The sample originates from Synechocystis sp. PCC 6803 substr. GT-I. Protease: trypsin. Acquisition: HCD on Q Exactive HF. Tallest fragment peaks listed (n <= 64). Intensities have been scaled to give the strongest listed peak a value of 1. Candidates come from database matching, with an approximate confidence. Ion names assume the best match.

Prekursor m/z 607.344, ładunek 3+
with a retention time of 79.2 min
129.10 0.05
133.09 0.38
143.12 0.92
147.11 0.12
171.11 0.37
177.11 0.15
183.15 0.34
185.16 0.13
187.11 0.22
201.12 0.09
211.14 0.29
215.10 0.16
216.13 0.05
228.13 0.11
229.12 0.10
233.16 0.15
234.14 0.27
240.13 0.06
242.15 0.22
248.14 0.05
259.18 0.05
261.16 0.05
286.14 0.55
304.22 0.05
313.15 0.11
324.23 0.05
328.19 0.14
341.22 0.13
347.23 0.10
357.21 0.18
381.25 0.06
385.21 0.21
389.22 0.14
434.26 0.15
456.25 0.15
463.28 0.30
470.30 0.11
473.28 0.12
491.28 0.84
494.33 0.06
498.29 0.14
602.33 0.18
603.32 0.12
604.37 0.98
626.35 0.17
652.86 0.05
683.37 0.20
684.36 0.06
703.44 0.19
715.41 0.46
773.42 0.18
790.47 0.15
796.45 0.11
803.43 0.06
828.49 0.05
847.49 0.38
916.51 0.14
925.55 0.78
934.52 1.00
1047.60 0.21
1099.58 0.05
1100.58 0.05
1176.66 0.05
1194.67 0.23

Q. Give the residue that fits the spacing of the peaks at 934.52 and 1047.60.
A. Subtraction gives 113.08, which matches the residue mass of leucine or isoleucine (L/I) (113.08).

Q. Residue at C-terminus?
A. Lysine, written K.

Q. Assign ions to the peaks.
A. [(934.52, "y10"), (604.37, "y6"), (143.12, "a2"), (491.28, "y5"), (286.14, "b3"), (847.49, "y9"), (171.11, "b2"), (234.14, "y2"), (1194.67, "y12"), (242.15, "int LQ"), (187.11, "int SV"), (385.21, "b4"), (1047.60, "y11"), (703.44, "y7"), (773.42, "b7"), (357.21, "a4"), (626.35, "b6"), (215.10, "int DV"), (233.16, "int FL-CO"), (434.26, "y4"), (456.25, "int DVLQ"), (790.47, "y8"), (498.29, "b5"), (389.22, "int LQF"), (328.19, "int LDV"), (916.51, "y10-H2O"), (341.22, "int VLQ"), (147.11, "y1"), (470.30, "a5"), (347.23, "y3"), (229.12, "int LD"), (201.12, "int LS"), (261.16, "int FL"), (129.10, "y1-H2O"), (1100.58, "b11-H2O isotope"), (652.86, "y13-H2O²⁺"), (1099.58, "b11-H2O"), (1176.66, "y12-H2O"), (216.13, "y2-H2O")]

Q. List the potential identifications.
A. GLDVLQFLSGSVLGSLSK
Match confidence: very high

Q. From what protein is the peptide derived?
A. ATP-dependent 6-phosphofructokinase 2 (pfkA2, Q55988), residues 74 to 91.

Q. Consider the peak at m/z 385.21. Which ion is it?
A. The ion at m/z 385.21 is b4, corresponding to the first 4 residues (GLDV), charge 1+.

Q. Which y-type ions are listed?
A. y1, y2, y3, y4, y5, y6, y7, y8, y9, y10, y11 and y12.